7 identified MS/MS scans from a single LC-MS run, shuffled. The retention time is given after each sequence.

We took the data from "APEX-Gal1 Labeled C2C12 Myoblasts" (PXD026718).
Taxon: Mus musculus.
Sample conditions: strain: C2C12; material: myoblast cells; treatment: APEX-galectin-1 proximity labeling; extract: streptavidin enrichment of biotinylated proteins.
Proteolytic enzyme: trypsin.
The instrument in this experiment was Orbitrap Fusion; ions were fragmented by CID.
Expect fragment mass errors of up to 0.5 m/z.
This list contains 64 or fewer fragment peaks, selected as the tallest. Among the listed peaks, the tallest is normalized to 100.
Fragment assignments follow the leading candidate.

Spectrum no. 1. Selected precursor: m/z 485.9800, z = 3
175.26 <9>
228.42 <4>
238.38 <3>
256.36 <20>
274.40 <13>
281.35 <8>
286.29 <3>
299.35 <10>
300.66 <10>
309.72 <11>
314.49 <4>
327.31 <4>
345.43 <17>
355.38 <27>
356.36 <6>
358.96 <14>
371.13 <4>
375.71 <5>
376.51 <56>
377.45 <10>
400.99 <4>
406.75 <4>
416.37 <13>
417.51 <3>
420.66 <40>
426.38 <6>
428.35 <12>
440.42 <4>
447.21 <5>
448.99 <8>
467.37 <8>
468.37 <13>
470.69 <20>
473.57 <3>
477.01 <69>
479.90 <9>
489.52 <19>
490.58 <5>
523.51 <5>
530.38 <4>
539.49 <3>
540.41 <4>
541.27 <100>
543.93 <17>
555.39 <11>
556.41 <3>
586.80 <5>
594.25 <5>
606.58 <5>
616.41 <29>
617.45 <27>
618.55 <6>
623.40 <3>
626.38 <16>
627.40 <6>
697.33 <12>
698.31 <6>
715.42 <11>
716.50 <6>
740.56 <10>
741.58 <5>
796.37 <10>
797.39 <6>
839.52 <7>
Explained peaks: 376.51 = y1 +K[+229.1629], 489.52 = y2 +I, 358.96 = y4++ +VQ, 530.38 = b4, 314.49 = b5++ +P, 740.56 = b6 +L, 839.52 = b7 +V, 420.66 = b7++, 541.27 = b9++ +QI, 377.45 = y1 iso1, 490.58 = y2 iso1, 741.58 = b6 iso1
What it could be:
#1 RLPYPLVQIK[+229.1629] (prob. 0.98)
RT (min): 103.2

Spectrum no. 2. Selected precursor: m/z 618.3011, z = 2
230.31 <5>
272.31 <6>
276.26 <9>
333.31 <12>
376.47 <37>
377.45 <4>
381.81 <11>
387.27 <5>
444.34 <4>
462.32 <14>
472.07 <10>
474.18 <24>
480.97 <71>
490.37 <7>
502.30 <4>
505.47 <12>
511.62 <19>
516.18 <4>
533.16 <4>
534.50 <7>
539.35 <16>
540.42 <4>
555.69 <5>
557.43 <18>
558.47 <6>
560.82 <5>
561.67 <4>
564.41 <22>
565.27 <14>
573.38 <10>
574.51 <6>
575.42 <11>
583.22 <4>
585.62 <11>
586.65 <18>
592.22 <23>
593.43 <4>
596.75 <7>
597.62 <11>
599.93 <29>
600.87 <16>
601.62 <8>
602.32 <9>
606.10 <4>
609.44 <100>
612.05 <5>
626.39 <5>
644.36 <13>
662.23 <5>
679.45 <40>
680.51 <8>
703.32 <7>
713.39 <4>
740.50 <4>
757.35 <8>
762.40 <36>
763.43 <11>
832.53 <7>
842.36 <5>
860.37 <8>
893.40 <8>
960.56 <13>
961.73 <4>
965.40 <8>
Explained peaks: 376.47 = y1 +K[+229.1629], 534.50 = y3 +GT, 333.31 = y4++ +M, 762.40 = y5 +P, 381.81 = y5++, 960.56 = y7 +PT, 480.97 = y7++, 560.82 = y8++ +C[+57.0215], 276.26 = b2 +DC[+57.0215], 474.18 = b4 +PT, 860.37 = b8, 842.36 = b8-H2O, 609.44 = prec-H2O++, 377.45 = y1 iso1, 763.43 = y5 iso1, 961.73 = y7 iso1
What it could be:
#1 DC[+57.0215]PTPMGTK[+229.1629] (prob. 0.98)
RT (min): 67.3

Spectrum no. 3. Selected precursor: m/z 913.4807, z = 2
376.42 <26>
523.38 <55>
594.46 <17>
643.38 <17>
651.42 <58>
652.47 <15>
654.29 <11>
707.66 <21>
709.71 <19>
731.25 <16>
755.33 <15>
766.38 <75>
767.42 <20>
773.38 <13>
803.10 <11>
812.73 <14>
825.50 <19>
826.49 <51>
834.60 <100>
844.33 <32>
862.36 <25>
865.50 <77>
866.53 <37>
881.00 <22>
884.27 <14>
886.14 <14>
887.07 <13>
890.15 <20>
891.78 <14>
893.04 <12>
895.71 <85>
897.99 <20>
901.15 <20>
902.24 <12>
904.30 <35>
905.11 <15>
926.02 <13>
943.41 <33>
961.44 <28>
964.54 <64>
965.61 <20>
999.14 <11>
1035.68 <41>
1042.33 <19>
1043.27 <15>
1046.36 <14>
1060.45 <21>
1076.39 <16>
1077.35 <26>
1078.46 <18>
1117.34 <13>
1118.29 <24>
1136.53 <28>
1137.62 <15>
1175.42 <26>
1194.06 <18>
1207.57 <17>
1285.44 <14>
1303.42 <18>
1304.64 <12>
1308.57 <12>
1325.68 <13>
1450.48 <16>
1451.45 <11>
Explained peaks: 523.38 = y2 +FK[+229.1629], 594.46 = y3 +A, 651.42 = y4 +G, 766.38 = y5 +D, 865.50 = y6 +V, 964.54 = y7 +V, 1035.68 = y8 +A, 1136.53 = y9 +T, 1207.57 = y10 +A, 1308.57 = y11 +T, 834.60 = y14++ +PDF, 862.36 = b9, 961.44 = b10 +V, 1060.45 = b11 +V, 1175.42 = b12 +D, 773.38 = b8-H2O, 844.33 = b9-H2O, 943.41 = b10-H2O, 904.30 = prec-H2O++, 652.47 = y4 iso1, 767.42 = y5 iso1, 866.53 = y6 iso1, 965.61 = y7 iso1, 1137.62 = y9 iso1
What it could be:
#1 SAPDFTATAVVDGAFK[+229.1629] (prob. 0.99)
RT (min): 134.0

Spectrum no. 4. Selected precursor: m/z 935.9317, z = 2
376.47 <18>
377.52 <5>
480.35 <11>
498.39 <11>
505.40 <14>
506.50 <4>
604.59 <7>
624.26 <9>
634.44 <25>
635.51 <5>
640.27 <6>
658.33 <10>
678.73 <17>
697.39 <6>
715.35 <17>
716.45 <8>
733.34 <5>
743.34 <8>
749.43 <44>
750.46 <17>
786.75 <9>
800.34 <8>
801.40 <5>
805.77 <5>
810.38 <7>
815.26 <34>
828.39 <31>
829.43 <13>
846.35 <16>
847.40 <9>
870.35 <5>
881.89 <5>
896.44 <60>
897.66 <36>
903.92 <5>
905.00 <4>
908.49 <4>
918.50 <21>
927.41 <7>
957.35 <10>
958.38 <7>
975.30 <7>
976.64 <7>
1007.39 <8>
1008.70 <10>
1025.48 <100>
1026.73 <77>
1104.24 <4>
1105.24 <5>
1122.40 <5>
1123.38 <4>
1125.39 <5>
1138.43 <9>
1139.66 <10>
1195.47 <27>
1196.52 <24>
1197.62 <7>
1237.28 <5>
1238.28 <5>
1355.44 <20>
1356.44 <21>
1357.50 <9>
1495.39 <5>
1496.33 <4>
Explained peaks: 376.47 = y1 +K[+229.1629], 505.40 = y2 +E, 634.44 = y3 +E, 749.43 = y4 +D, 896.44 = y5 +F, 1025.48 = y6 +E, 1138.43 = y7 +I, 1195.47 = y8 +G, 1355.44 = y9 +C[+57.0215], 678.73 = y9++, 743.34 = y10++ +E, 786.75 = y11++ +S, 815.26 = y12++ +G, 733.34 = b7, 846.35 = b8 +I, 975.30 = b9 +E, 1122.40 = b10 +F, 1495.39 = b13 +DEE, 1007.39 = y6-H2O, 498.39 = b5-H2O, 658.33 = b6-H2O, 715.35 = b7-H2O, 828.39 = b8-H2O, 957.35 = b9-H2O, 377.52 = y1 iso1, 506.50 = y2 iso1, 635.51 = y3 iso1, 716.45 = b7-H2O iso1, 750.46 = y4 iso1, 829.43 = b8-H2O iso1, 847.40 = b8 iso1, 958.38 = b9-H2O iso1, 1123.38 = b10 iso1, 1196.52 = y8 iso1, 1496.33 = b13 iso1
What it could be:
#1 ELGSEC[+57.0215]GIEFDEEK[+229.1629] (prob. 0.99)
RT (min): 105.3

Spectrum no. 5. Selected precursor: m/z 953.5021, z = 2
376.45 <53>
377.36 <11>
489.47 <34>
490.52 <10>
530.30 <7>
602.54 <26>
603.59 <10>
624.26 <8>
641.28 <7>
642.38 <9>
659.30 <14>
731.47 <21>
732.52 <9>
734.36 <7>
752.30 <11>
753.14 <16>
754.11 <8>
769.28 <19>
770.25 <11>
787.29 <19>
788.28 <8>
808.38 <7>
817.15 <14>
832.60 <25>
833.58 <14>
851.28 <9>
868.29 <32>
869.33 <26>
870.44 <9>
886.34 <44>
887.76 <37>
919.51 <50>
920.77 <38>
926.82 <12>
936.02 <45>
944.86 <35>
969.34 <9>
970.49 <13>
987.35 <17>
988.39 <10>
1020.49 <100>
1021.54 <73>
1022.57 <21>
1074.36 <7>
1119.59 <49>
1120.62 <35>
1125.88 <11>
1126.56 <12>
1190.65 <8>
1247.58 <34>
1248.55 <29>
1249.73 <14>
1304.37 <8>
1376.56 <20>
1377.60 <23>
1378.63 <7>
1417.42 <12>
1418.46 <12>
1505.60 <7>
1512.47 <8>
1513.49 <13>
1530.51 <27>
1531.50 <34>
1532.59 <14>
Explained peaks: 376.45 = y1 +K[+229.1629], 489.47 = y2 +L, 602.54 = y3 +L, 731.47 = y4 +E, 832.60 = y5 +T, 919.51 = y6 +S, 1020.49 = y7 +T, 1119.59 = y8 +V, 1190.65 = y9 +A, 1247.58 = y10 +G, 624.26 = y10++, 1376.56 = y11 +E, 753.14 = y12++ +Q, 817.15 = y13++ +Q, 530.30 = b5, 659.30 = b6 +E, 787.29 = b8 +GA, 886.34 = b9 +V, 987.35 = b10 +T, 1074.36 = b11 +S, 1304.37 = b13 +TE, 1417.42 = b14 +L, 1530.51 = b15 +L, 641.28 = b6-H2O, 642.38 = b6-NH3, 769.28 = b8-H2O, 868.29 = b9-H2O, 969.34 = b10-H2O, 970.49 = b10-NH3, 944.86 = prec-H2O++, 377.36 = y1 iso1, 490.52 = y2 iso1, 603.59 = y3 iso1, 732.52 = y4 iso1, 788.28 = b8 iso1, 833.58 = y5 iso1, 988.39 = b10 iso1, 1021.54 = y7 iso1, 1120.62 = y8 iso1, 1248.55 = y10 iso1, 1418.46 = b14 iso1
What it could be:
#1 DGTQQEGAVTSTELLK[+229.1629] (prob. 0.99)
RT (min): 105.5

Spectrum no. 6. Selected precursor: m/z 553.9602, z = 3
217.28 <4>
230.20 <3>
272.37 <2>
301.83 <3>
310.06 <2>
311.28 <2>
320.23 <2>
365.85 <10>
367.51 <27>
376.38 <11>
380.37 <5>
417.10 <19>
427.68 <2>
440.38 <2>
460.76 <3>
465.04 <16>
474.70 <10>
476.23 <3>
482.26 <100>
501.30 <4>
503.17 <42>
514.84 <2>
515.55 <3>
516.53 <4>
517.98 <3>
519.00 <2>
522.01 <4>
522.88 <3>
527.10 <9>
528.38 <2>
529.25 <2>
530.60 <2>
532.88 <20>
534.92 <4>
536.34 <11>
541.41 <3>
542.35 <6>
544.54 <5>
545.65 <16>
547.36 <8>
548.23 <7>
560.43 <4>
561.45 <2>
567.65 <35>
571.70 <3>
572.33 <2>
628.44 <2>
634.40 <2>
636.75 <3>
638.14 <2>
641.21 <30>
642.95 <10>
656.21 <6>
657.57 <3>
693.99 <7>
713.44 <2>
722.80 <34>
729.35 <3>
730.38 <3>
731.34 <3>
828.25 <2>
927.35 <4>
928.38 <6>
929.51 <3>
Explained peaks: 376.38 = y1 +K[+229.1629], 367.51 = y2++ +K[+229.1629], 417.10 = y3++ +V, 474.70 = y4++ +D, 503.17 = y5++ +G, 567.65 = y6++ +E, 641.21 = y7++ +M[+15.9949], 722.80 = y8++ +Y, 482.26 = y8+++, 217.28 = b2 +SE, 527.10 = b4 +YM[+15.9949], 656.21 = b5 +E, 828.25 = b7 +GD, 927.35 = b8 +V, 642.95 = b9++ +K[+229.1629]
What it could be:
#1 SEYM[+15.9949]EGDVK[+229.1629]K[+229.1629] (prob. 0.99)
RT (min): 58.1

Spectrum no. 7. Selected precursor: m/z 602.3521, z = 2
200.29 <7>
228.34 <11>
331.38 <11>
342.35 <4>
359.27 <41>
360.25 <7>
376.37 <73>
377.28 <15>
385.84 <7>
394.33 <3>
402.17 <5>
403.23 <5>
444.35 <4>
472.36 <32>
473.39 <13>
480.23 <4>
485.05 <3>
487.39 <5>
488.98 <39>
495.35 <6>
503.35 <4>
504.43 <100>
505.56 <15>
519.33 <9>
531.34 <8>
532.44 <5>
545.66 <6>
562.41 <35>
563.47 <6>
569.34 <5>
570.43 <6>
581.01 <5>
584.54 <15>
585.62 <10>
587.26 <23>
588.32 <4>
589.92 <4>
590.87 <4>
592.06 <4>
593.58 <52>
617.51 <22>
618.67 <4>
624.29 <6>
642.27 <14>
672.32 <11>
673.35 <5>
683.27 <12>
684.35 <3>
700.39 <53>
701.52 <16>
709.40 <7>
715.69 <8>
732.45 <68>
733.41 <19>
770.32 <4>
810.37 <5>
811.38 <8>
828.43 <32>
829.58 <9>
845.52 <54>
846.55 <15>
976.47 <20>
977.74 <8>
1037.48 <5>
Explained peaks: 376.37 = y1 +K[+229.1629], 504.43 = y2 +Q, 617.51 = y3 +I, 732.45 = y4 +D, 845.52 = y5 +I, 976.47 = y6 +M, 488.98 = y6++, 228.34 = b2 +NL, 359.27 = b3 +M, 472.36 = b4 +I, 587.26 = b5 +D, 700.39 = b6 +I, 828.43 = b7 +Q, 487.39 = y2-NH3, 569.34 = b5-H2O, 570.43 = b5-NH3, 811.38 = b7-NH3, 200.29 = a2, 331.38 = a3, 444.35 = a4, 593.58 = prec-H2O++, 360.25 = b3 iso1, 377.28 = y1 iso1, 473.39 = b4 iso1, 505.56 = y2 iso1, 588.32 = b5 iso1, 618.67 = y3 iso1, 701.52 = b6 iso1, 733.41 = y4 iso1, 829.58 = b7 iso1, 846.55 = y5 iso1
What it could be:
#1 NLMIDIQK[+229.1629] (prob. 0.99)
RT (min): 107.9